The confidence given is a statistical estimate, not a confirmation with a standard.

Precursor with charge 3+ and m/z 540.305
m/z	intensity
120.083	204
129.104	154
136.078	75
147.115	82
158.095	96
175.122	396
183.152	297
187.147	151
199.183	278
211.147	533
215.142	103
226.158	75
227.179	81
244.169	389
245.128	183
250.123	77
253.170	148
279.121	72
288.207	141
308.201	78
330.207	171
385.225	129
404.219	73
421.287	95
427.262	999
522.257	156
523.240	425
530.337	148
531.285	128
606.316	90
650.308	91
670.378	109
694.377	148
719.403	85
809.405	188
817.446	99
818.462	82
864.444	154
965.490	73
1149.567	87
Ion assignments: 147.115 = y1 +K, 244.169 = y2 +P, 227.179 = b2 +IL, 1149.567 = b11, 199.183 = a2
Match: ILDEENAAHVGIIPK (0.50) / other (0.50)
Observed mass: 1617.893 Da

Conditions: Sample conditions: material: bacterial cells; medium: meat simulation medium; time: exponential growth phase. The digest was prepared with trypsin. Spectra from Q Exactive HF-X, fragmentation method HCD.